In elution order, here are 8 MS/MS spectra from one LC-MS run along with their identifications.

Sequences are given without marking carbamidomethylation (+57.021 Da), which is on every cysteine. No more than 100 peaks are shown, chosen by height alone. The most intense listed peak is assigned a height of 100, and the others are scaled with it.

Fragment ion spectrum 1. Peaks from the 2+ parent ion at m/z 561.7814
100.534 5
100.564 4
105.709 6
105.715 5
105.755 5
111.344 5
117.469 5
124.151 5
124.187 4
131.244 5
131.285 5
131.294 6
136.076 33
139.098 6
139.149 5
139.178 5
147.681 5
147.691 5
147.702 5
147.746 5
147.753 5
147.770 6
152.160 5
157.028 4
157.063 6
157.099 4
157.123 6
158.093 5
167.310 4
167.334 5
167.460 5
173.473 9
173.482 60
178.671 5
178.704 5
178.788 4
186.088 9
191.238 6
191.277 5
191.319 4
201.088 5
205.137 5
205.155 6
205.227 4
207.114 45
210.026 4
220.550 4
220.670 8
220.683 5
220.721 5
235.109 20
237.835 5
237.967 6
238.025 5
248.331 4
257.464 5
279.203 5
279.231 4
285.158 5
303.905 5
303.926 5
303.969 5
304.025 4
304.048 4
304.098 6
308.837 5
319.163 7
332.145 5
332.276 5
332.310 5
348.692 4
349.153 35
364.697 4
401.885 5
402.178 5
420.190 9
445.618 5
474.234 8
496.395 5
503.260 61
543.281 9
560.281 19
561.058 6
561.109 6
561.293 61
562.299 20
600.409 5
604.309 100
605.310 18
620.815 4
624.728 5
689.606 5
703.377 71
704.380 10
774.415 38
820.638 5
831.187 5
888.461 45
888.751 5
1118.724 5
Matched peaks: 503.26 (y5), 604.31 (y6), 703.38 (y7), 774.42 (y8), 888.46 (y9), 235.11 (b2), 349.15 (b3), 420.19 (b4), 158.09 (y1-NH3), 402.18 (b4-H2O), 207.11 (a2), 186.09 (int NA), 285.16 (int NAV), 136.08 (Imm-Y), 605.31 (y6 isotope), 704.38 (y7 isotope)
Match: AYNAVTPSSGR - very high, 99%

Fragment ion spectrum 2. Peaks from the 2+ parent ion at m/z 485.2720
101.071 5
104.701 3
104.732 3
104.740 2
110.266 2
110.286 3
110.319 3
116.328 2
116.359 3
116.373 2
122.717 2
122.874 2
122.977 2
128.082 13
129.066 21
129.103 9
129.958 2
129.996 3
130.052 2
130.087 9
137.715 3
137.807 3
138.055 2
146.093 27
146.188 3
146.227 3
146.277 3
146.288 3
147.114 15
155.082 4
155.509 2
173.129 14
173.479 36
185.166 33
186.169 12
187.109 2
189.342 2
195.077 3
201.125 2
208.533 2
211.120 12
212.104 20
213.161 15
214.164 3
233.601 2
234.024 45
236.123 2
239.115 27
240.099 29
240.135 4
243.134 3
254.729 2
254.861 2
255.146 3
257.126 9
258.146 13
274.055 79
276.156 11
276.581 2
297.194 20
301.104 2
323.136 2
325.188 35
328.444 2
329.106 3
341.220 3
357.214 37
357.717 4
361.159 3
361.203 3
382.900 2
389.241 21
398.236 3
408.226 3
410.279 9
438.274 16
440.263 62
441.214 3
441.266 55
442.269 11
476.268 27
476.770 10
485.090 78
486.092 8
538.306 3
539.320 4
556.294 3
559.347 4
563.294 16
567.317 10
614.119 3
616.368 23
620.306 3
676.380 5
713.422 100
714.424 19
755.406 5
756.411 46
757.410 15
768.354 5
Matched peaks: 147.11 (y1), 276.16 (y2), 389.24 (y3), 559.35 (y5), 616.37 (y6), 713.42 (y7), 357.21 (y7 2+), 257.13 (b2), 129.10 (y1-H2O), 130.09 (y1-NH3), 258.15 (y2-H2O), 239.12 (b2-H2O), 240.10 (b2-NH3), 563.29 (b6-H2O), 676.38 (b7-H2O), 101.07 (a1), 476.27 (precursor-H2O 2+), 212.10 (int PGG), 325.19 (int PGGI), 341.22 (int GGII), 438.27 (int PGGII), 567.32 (int PGGIIE), 357.72 (y7 2+ isotope), 476.77 (precursor-H2O 2+ isotope), 714.42 (y7 isotope)
Match: QQPGGIIEK - very high, 99%

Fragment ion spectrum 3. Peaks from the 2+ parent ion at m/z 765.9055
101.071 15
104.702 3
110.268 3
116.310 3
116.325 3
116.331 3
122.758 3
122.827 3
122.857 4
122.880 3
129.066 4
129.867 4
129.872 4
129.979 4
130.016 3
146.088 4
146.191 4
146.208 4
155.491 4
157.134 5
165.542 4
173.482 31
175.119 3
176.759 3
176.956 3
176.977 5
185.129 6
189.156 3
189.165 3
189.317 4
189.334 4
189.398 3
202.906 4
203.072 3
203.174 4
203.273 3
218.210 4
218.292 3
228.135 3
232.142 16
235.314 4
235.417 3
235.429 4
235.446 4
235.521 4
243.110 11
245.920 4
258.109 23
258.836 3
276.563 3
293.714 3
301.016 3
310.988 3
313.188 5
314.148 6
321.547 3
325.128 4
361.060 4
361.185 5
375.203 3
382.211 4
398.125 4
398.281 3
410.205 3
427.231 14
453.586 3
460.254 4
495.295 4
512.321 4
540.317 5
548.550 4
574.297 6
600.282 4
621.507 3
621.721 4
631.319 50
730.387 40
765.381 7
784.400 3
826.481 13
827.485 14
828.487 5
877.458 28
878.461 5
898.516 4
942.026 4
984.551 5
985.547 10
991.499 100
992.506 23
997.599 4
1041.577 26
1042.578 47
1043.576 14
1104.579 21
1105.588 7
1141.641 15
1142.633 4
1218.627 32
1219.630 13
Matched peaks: 175.12 (y1), 232.14 (y2), 361.19 (y3), 460.25 (y4), 574.30 (y5), 631.32 (y6), 730.39 (y7), 877.46 (y8), 991.50 (y9), 1104.58 (y10), 1218.63 (y11), 185.13 (b2), 313.19 (b3), 427.23 (b4), 540.32 (b5), 410.21 (b4-NH3), 784.40 (b7-NH3), 157.13 (a2), 512.32 (a5), 228.14 (int NI), 243.11 (int QN), 314.15 (int AQN), 375.20 (int INF), 101.07 (Imm-Q), 878.46 (y8 isotope), 992.51 (y9 isotope), 1105.59 (y10 isotope), 1219.63 (y11 isotope)
Match: LAQNINFVGNVEGR - very high, 99%
Another precursor seems to contribute: AGEMVGSAPLALEGAR (2+, m/z 764.89): 129.07 (b2), 258.11 (b3), 826.48 (y8), 984.55 (y10), 1041.58 (y11)

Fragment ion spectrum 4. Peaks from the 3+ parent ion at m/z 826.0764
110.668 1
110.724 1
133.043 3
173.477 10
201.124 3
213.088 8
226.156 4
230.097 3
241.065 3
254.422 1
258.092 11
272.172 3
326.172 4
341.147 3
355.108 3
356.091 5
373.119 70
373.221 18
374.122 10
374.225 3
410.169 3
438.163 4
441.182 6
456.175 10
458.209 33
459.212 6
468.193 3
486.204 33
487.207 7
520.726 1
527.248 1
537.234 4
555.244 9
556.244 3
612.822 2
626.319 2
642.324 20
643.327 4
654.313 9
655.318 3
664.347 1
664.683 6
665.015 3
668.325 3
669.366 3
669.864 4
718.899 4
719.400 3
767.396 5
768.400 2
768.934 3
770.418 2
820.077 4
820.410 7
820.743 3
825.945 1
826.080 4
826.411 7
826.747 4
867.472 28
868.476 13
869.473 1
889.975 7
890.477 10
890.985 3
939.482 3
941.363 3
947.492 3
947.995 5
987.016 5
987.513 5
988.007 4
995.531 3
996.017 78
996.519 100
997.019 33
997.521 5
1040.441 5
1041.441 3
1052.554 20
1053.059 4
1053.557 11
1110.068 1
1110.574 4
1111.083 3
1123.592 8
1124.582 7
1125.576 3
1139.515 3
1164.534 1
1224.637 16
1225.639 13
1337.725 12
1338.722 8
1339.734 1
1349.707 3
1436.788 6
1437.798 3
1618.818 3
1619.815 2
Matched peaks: 272.17 (y2), 373.22 (y3), 642.32 (y6), 770.42 (y7), 867.47 (y8), 995.53 (y9), 1052.55 (y10), 1123.59 (y11), 1224.64 (y12), 612.82 (y12 2+), 1337.73 (y13), 669.37 (y13 2+), 1436.79 (y14), 718.90 (y14 2+), 889.98 (y18 2+), 947.49 (y19 2+), 996.02 (y20 2+), 1110.07 (y22 2+), 258.09 (b2), 373.12 (b3), 486.20 (b4), 941.36 (b9), 1040.44 (b10), 1139.52 (b11), 987.02 (y20-H2O 2+), 355.11 (b3-H2O), 468.19 (b4-H2O), 133.04 (a1), 230.10 (a2), 458.21 (a4), 820.08 (precursor-H2O 3+), 820.41 (precursor-NH3 3+), 826.08 (precursor 3+), 213.09 (int PD), 226.16 (int PK), 326.17 (int PDI), 341.15 (int PDGA), 456.18 (int PDGAD), 555.24 (int PDGADV), 374.12 (b3 isotope), 374.23 (y3 isotope), 459.21 (a4 isotope), 487.21 (b4 isotope), 556.24 (int PDGADV isotope), 643.33 (y6 isotope), 669.86 (y13 2+ isotope), 719.40 (y14 2+ isotope), 820.74 (precursor-NH3 3+ isotope), 826.41 (precursor 3+ isotope), 826.75 (precursor 3+ 2nd isotope), 868.48 (y8 isotope), 869.47 (y8 2nd isotope), 890.48 (y18 2+ isotope), 890.99 (y18 2+ 2nd isotope), 948.00 (y19 2+ isotope), 987.51 (y20-H2O 2+ isotope), 988.01 (y20-H2O 2+ 2nd isotope), 996.52 (y20 2+ isotope), 997.02 (y20 2+ 2nd isotope), 997.52 (y20 2+ 3rd isotope), 1041.44 (b10 isotope), 1053.56 (y10 isotope), 1225.64 (y12 isotope), 1338.72 (y13 isotope), 1339.73 (y13 2nd isotope), 1437.80 (y14 isotope)
Match: CPDIPDGADVVITAGQPKPGDTPR - very high, 99%

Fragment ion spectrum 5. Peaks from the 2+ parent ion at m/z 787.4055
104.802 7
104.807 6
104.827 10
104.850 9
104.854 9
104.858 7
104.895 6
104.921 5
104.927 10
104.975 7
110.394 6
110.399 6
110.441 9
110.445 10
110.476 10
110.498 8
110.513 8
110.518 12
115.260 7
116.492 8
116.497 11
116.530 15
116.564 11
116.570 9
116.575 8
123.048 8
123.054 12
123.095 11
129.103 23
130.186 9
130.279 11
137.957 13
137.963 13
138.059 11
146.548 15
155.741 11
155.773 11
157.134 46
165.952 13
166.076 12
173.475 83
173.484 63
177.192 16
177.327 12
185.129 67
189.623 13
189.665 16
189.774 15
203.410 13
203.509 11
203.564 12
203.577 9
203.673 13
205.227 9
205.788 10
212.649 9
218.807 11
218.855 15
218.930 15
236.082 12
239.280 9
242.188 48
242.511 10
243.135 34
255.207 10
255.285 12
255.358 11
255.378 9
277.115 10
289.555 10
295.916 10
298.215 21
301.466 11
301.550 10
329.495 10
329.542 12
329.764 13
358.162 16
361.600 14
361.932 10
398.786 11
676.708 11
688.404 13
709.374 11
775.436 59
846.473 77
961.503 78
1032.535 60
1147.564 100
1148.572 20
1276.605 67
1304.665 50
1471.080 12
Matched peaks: 688.40 (y6), 775.44 (y7), 846.47 (y8), 961.50 (y9), 1032.54 (y10), 1147.56 (y11), 1276.61 (y12), 185.13 (b2), 298.22 (b3), 157.13 (a2), 358.16 (int LED), 1148.57 (y11 isotope)
Match: ALLEDADASTLDAIR - very high, 99%

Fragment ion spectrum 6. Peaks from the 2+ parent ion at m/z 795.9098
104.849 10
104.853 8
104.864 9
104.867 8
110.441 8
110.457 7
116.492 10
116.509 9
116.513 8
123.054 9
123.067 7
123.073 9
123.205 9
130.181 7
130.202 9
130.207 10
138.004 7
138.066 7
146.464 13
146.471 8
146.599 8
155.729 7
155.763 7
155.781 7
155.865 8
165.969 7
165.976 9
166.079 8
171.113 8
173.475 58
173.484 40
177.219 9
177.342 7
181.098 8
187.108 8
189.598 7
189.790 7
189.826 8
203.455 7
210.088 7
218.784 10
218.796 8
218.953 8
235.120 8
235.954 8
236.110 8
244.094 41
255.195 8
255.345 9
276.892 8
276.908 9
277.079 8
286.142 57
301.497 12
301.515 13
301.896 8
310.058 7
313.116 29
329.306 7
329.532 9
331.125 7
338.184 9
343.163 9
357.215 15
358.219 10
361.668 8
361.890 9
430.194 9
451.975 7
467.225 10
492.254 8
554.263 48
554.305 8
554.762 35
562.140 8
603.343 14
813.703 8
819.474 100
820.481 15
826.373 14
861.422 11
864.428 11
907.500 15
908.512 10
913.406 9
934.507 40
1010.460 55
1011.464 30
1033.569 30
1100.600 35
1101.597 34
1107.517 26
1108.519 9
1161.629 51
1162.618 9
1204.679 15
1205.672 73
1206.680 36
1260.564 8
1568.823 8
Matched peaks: 338.18 (y2), 819.47 (y7), 934.51 (y8), 1033.57 (y9), 1161.63 (y10), 331.13 (b4), 430.19 (b5), 313.12 (b4-H2O), 820.48 (y7 isotope)
Match: DASGVQVDPLTGLYR - high, 90%

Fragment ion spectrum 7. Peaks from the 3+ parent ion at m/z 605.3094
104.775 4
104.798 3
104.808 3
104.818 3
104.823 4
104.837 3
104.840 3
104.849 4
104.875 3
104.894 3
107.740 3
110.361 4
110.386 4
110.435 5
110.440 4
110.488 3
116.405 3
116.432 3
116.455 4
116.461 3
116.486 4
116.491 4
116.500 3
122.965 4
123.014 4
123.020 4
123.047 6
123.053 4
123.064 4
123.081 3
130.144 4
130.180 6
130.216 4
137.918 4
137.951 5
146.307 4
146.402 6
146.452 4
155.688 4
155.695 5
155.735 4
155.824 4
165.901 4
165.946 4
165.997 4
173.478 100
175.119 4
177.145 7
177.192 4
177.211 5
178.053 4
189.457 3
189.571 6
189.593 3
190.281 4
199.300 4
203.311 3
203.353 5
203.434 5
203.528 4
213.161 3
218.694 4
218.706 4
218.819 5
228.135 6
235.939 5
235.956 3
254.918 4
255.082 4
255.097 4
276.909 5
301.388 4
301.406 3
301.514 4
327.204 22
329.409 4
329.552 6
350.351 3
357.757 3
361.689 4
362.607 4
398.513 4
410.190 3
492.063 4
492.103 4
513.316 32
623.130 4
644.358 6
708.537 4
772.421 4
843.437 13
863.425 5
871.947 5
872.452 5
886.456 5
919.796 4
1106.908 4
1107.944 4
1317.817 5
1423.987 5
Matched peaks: 175.12 (y1), 513.32 (y4), 644.36 (y5), 772.42 (y6), 886.46 (y8), 843.44 (y16 2+), 871.95 (y17 2+), 863.43 (y17-NH3 2+), 872.45 (y17 2+ isotope)
Match: AGGGVRPGFEGGQMPLQR - high, 90%

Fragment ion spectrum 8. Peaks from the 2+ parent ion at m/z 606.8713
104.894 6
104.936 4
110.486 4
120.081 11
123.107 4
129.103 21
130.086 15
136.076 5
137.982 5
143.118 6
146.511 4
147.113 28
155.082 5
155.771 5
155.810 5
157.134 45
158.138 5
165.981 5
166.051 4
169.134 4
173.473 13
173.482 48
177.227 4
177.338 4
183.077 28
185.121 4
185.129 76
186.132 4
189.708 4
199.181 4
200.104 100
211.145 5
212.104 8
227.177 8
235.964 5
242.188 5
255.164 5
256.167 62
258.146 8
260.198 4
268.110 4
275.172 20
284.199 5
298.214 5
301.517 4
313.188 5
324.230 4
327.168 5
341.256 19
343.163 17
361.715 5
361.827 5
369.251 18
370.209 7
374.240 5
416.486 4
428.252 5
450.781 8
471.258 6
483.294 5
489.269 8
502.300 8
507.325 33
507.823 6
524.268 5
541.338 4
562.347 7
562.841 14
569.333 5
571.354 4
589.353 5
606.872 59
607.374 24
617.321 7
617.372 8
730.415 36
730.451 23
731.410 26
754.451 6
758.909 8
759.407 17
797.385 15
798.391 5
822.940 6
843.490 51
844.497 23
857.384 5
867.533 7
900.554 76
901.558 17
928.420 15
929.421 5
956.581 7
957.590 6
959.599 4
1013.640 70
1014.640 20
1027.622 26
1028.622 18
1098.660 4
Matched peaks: 147.11 (y1), 260.20 (y2), 374.24 (y3), 489.27 (y4), 730.45 (y6), 900.55 (y8), 450.78 (y8 2+), 1013.64 (y9), 507.33 (y9 2+), 571.35 (y10 2+), 200.10 (b2), 313.19 (b3), 370.21 (b4), 483.29 (b5), 129.10 (y1-H2O), 130.09 (y1-NH3), 242.19 (y2-H2O), 471.26 (y4-H2O), 562.35 (y10-H2O 2+), 562.84 (y10-NH3 2+), 183.08 (b2-NH3), 606.87 (precursor 2+), 284.20 (int LGI), 343.16 (int DNI), 507.82 (y9 2+ isotope), 607.37 (precursor 2+ isotope), 901.56 (y8 isotope), 1014.64 (y9 isotope)
Match: AQLGILKDNIK - very high, 99%
Another precursor seems to contribute: LAALLLDNIQK (2+, m/z 606.37): 185.13 (b2), 256.17 (b3), 275.17 (y2), 369.25 (b4), 502.30 (y4), 730.42 (y6), 956.58 (y8), 1027.62 (y9), 1098.66 (y10)

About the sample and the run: Species sampled: Nitratidesulfovibrio vulgaris str. Hildenborough. Sample details: strain: Hildenborough DSM 644; material: whole cell pellet; treatment: no sulfamethoxazole; dose: 0 µM; medium: hydrogen, acetate, sulfate; time: day 31, late stationary phase; extract: tryptic digest of crude extract. Digest: trypsin. The measurements used Orbitrap Fusion as the mass spectrometer and HCD for fragmentation.